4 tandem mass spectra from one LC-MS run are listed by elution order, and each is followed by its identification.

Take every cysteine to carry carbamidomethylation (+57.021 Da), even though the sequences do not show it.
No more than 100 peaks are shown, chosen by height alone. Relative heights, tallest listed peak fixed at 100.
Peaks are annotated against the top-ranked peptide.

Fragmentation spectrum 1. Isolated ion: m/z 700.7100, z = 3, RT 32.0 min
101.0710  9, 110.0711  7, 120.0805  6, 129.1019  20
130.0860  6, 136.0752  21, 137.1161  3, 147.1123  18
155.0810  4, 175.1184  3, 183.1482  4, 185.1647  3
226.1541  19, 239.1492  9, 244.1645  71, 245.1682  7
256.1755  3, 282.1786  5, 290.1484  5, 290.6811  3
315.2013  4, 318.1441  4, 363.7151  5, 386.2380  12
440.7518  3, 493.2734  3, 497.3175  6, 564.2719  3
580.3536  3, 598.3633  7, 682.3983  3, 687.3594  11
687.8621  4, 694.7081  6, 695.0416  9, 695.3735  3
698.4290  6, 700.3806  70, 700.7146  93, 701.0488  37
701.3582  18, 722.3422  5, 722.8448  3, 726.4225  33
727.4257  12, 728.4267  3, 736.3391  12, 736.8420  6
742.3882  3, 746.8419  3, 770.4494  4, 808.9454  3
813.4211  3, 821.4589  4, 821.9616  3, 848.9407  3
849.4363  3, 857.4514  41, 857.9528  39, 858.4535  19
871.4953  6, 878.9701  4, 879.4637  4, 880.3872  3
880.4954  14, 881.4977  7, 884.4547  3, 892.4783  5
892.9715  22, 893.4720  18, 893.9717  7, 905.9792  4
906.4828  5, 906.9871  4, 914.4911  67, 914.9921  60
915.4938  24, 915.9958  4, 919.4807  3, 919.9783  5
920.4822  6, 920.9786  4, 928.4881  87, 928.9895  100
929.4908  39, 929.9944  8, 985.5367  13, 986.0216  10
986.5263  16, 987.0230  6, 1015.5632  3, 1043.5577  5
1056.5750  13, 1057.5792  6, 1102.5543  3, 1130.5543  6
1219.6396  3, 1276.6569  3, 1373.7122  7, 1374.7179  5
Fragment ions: 147.1123 is y1 +K, 244.1645 is y2 +P, 315.2013 is y3 +A, 386.2380 is y4 +A, 770.4494 is y7 +LRD, 871.4953 is y8 +T, 985.5367 is y9 +N, 493.2734 is y9^2, 1056.5750 is y10 +A, 1219.6396 is y11 +Y, 1276.6569 is y12 +G, 1373.7122 is y13 +P, 687.3594 is y13^2, 256.1755 is b2 +VR, 497.3175 is b4 +IQ, 598.3633 is b5 +T, 726.4225 is b6 +Q, 363.7151 is b6^2, 880.4954 is b8 +PG, 440.7518 is b8^2, 1043.5577 is b9 +Y, 857.4514 is b15^2, 892.9715 is b16^2 +A, 928.4881 is b17^2 +A, 129.1019 is y1-H2O, 130.0860 is y1-NH3, 226.1541 is y2-H2O, 742.3882 is y14-H2O^2, 239.1492 is b2-NH3, 120.0805 is b2-NH3^2, 580.3536 is b5-H2O, 290.6811 is b5-H2O^2, 848.9407 is b15-NH3^2, 884.4547 is b16-NH3^2, 919.4807 is b17-H2O^2, 919.9783 is b17-NH3^2, 698.4290 is a6, 1015.5632 is a9, 694.7081 is precursor-NH3^3, 700.3806 is precursor^3, 155.0810 is int PG, 318.1441 is int PGY, 101.0710 is Imm-Q, 136.0752 is Imm-Y, 245.1682 is y2 M+1, 687.8621 is y13^2 M+1, 695.0416 is precursor-NH3^3 M+1, 695.3735 is precursor-NH3^3 M+2, 700.7146 is precursor^3 M+1, 701.0488 is precursor^3 M+2, 727.4257 is b6 M+1, 728.4267 is b6 M+2, 849.4363 is b15-NH3^2 M+1, 857.9528 is b15^2 M+1, 858.4535 is b15^2 M+2, 881.4977 is b8 M+1, 893.4720 is b16^2 M+1, 893.9717 is b16^2 M+2, 920.4822 is b17-NH3^2 M+1, 920.9786 is b17-NH3^2 M+2, 928.9895 is b17^2 M+1, 929.4908 is b17^2 M+2, 929.9944 is b17^2 M+3, 1057.5792 is y10 M+1, 1374.7179 is y13 M+1
Rank 1: VRIQTQPGYANTLRDAAPK picked at isotope +1, 0.90
Calculated monoisotopic mass: 2098.1283 Da; Neutral mass: 2099.108 Da (M+1 peak); Order taken from the database: V1-R2, I3-Q4, L13-D15

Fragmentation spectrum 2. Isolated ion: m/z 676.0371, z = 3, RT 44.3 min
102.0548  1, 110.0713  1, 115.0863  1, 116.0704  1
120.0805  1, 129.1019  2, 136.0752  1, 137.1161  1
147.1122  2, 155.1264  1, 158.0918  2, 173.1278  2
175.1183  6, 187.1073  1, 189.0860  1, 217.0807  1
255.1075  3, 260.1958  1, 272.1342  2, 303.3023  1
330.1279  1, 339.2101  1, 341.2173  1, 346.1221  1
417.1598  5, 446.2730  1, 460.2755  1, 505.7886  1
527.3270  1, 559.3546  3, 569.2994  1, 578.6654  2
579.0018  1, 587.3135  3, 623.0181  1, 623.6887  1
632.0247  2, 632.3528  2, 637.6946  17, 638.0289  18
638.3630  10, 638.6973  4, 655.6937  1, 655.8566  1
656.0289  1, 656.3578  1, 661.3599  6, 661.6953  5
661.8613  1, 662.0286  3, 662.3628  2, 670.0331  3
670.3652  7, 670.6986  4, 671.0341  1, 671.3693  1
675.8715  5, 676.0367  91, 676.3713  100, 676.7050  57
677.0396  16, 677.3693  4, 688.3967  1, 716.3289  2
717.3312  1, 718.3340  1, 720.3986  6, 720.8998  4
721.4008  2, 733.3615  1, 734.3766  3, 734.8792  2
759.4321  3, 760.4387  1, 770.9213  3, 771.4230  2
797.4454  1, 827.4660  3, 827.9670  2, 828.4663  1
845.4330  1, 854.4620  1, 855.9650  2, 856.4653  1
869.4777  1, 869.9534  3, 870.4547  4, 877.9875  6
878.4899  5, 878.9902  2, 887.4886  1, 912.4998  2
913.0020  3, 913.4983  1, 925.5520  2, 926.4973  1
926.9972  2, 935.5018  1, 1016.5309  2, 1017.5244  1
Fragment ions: 175.1183 is y1 +R, 446.2730 is y4 +TGL, 559.3546 is y5 +L, 688.3967 is y6 +E, 759.4321 is y7 +A, 887.4886 is y8 +Q, 1016.5309 is y9 +E, 720.3986 is y13^2, 770.9213 is y14^2 +T, 827.4660 is y15^2 +L, 877.9875 is y16^2 +T, 637.6946 is y17^3 +R, 272.1342 is b2 +DR, 587.3135 is b5 +TLT, 797.4454 is b7 +PL, 854.4620 is b8 +G, 505.7886 is b9^2 +R, 734.3766 is b13^2, 869.9534 is b16^2 +LTG, 926.4973 is b17^2 +L, 158.0918 is y1-NH3, 869.4777 is y8-H2O, 255.1075 is b2-NH3, 569.2994 is b5-H2O, 670.0331 is precursor-H2O^3, 670.3652 is precursor-NH3^3, 676.0367 is precursor^3, 102.0548 is Imm-E, 638.0289 is y17^3 M+1, 638.3630 is y17^3 M+2, 638.6973 is y17^3 M+3, 670.6986 is precursor-NH3^3 M+1, 671.0341 is precursor-NH3^3 M+2, 671.3693 is precursor-NH3^3 M+3, 676.3713 is precursor^3 M+1, 676.7050 is precursor^3 M+2, 677.0396 is precursor^3 M+3, 720.8998 is y13^2 M+1, 721.4008 is y13^2 M+2, 734.8792 is b13^2 M+1, 760.4387 is y7 M+1, 771.4230 is y14^2 M+1, 827.9670 is y15^2 M+1, 828.4663 is y15^2 M+2, 870.4547 is b16^2 M+1, 878.4899 is y16^2 M+1, 878.9902 is y16^2 M+2, 926.9972 is b17^2 M+1
Rank 1: DRTLTPLGREQAELTGLR, 0.99
Calculated monoisotopic mass: 2025.0967 Da; Precursor error: -3.6 ppm; Neutral mass: 2025.089 Da; Order taken from the database: P6-L7, T15-G16

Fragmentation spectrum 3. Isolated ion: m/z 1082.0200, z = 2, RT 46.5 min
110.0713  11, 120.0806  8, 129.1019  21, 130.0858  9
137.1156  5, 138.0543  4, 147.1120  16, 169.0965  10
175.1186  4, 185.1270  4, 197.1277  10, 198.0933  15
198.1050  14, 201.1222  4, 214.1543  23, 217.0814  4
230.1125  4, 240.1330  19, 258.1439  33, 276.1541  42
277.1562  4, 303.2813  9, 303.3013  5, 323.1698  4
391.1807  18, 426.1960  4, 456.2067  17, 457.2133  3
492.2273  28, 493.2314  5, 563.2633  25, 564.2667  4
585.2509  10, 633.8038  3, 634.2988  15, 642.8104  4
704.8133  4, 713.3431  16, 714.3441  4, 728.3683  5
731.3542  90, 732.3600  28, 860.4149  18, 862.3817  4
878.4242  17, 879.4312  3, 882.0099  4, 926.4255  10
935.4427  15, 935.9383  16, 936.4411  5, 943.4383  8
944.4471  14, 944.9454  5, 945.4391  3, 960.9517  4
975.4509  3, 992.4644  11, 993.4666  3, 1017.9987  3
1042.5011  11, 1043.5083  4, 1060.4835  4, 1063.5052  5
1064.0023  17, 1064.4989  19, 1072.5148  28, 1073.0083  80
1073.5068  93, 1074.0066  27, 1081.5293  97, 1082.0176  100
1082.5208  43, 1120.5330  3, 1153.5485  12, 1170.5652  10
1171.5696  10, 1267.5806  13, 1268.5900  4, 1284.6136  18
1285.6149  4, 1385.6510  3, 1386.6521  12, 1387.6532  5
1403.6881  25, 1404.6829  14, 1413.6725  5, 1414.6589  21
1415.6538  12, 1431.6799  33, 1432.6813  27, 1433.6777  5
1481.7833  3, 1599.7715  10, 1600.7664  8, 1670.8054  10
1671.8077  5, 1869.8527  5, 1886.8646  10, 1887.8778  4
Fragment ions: 147.1120 is y1 +K, 276.1541 is y2 +E, 391.1807 is y3 +D, 492.2273 is y4 +T, 563.2633 is y5 +A, 634.2988 is y6 +A, 731.3542 is y7 +P, 878.4242 is y8 +F, 992.4644 is y9 +N, 1120.5330 is y10 +Q, 960.9517 is y17^2, 943.4383 is b8, 1042.5011 is b9 +V, 1170.5652 is b10 +Q, 1284.6136 is b11 +N, 642.8104 is b11^2, 1431.6799 is b12 +F, 1599.7715 is b14 +PA, 1670.8054 is b15 +A, 1886.8646 is b17 +TD, 129.1019 is y1-H2O, 130.0858 is y1-NH3, 258.1439 is y2-H2O, 713.3431 is y7-H2O, 860.4149 is y8-H2O, 426.1960 is b4-H2O, 926.4255 is b8-NH3, 1153.5485 is b10-NH3, 1267.5806 is b11-NH3, 633.8038 is b11-H2O^2, 1413.6725 is b12-H2O, 1414.6589 is b12-NH3, 1869.8527 is b17-NH3, 214.1543 is a2, 1403.6881 is a12, 1072.5148 is precursor-H2O^2, 1073.0083 is precursor-NH3^2, 169.0965 is int PA, 201.1222 is int IS, 217.0814 is int TD, 240.1330 is int PAA, 456.2067 is int PAATD, 585.2509 is int PAATDE, 120.0806 is Imm-F, 277.1562 is y2 M+1, 457.2133 is int PAATD M+1, 493.2314 is y4 M+1, 564.2667 is y5 M+1, 714.3441 is y7-H2O M+1, 732.3600 is y7 M+1, 879.4312 is y8 M+1, 944.4471 is b8 M+1, 993.4666 is y9 M+1, 1043.5083 is b9 M+1, 1073.5068 is precursor-NH3^2 M+1, 1074.0066 is precursor-NH3^2 M+2, 1171.5696 is b10 M+1, 1268.5900 is b11-NH3 M+1, 1285.6149 is b11 M+1, 1404.6829 is a12 M+1, 1415.6538 is b12-NH3 M+1, 1432.6813 is b12 M+1, 1433.6777 is b12 M+2, 1600.7664 is b14 M+1, 1671.8077 is b15 M+1, 1887.8778 is b17 M+1
Rank 1: QISDVERDVQNFPAATDEK picked at isotope +1, 0.90
Calculated monoisotopic mass: 2161.0287 Da; Neutral mass: 2162.025 Da (M+1 peak); Order taken from the database: Q1-I2, S3-D8

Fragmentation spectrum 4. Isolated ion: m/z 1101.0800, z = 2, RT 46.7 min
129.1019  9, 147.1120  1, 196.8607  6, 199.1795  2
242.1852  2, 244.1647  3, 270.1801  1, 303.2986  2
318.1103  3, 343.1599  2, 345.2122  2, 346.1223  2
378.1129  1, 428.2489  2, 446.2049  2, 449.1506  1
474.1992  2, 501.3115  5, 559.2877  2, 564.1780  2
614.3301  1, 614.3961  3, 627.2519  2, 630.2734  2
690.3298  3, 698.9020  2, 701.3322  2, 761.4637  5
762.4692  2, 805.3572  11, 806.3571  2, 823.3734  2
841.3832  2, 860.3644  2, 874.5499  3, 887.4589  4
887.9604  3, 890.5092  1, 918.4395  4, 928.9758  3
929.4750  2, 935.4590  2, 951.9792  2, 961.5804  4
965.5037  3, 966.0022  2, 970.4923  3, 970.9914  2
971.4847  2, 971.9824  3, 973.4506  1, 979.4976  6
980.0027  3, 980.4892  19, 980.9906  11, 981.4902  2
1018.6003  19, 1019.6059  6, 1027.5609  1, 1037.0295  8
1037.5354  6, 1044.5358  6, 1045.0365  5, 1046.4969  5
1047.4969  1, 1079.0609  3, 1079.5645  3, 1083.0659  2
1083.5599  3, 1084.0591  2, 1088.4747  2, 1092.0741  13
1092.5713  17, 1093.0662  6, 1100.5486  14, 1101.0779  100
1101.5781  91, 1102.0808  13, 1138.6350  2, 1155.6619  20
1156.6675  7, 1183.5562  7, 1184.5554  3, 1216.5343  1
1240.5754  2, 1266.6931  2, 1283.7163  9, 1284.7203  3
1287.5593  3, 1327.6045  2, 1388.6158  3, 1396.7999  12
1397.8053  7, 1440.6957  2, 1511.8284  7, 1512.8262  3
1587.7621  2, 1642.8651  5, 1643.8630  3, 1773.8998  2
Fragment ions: 147.1120 is y1 +K, 244.1647 is y2 +P, 345.2122 is y3 +T, 501.3115 is y4 +R, 614.3961 is y5 +L, 761.4637 is y6 +F, 874.5499 is y7 +L, 961.5804 is y8 +S, 1018.6003 is y9 +G, 1155.6619 is y10 +H, 1283.7163 is y11 +Q, 1396.7999 is y12 +L, 698.9020 is y12^2, 1511.8284 is y13 +D, 1642.8651 is y14 +M, 1773.8998 is y15 +M, 887.4589 is y15^2, 951.9792 is y16^2 +E, 980.4892 is y17^2 +G, 1044.5358 is y18^2 +K, 242.1852 is b2 +LK, 428.2489 is b4 +GE, 559.2877 is b5 +M, 690.3298 is b6 +M, 805.3572 is b7 +D, 918.4395 is b8 +L, 1046.4969 is b9 +Q, 1183.5562 is b10 +H, 1240.5754 is b11 +G, 1327.6045 is b12 +S, 1440.6957 is b13 +L, 1587.7621 is b14 +F, 928.9758 is b16^2 +LR, 979.4976 is b17^2 +T, 129.1019 is y1-H2O, 1138.6350 is y10-NH3, 1266.6931 is y11-NH3, 970.4923 is b17-H2O^2, 1092.0741 is precursor-H2O^2, 1101.0779 is precursor^2, 318.1103 is int GEM, 378.1129 is int MMD, 446.2049 is int KGEM, 449.1506 is int GEMM, 762.4692 is y6 M+1, 806.3571 is b7 M+1, 887.9604 is y15^2 M+1, 929.4750 is b16^2 M+1, 970.9914 is b17-H2O^2 M+1, 971.4847 is b17-H2O^2 M+2, 971.9824 is b17-H2O^2 M+3, 980.0027 is b17^2 M+1, 980.9906 is y17^2 M+1, 981.4902 is y17^2 M+2, 1019.6059 is y9 M+1, 1045.0365 is y18^2 M+1, 1047.4969 is b9 M+1, 1092.5713 is precursor-H2O^2 M+1, 1093.0662 is precursor-H2O^2 M+2, 1101.5781 is precursor^2 M+1, 1102.0808 is precursor^2 M+2, 1156.6675 is y10 M+1, 1184.5554 is b10 M+1, 1284.7203 is y11 M+1, 1397.8053 is y12 M+1, 1512.8262 is y13 M+1, 1643.8630 is y14 M+1
Rank 1: LKGEMMDLQHGSLFLRTPK, 0.99
Calculated monoisotopic mass: 2200.1497 Da; Precursor error: -1.9 ppm; Neutral mass: 2200.145 Da; Order taken from the database: none

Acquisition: Organism(s): Homo sapiens. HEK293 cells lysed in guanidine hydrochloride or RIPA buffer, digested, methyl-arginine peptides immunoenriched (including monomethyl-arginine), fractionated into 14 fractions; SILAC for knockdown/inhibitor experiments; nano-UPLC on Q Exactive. Experimental condition: strain: HEK293; material: cells; extract: total proteome; method: SILAC labelling; fraction: 09. Protease: trypsin. Method used for fragmentation: HCD.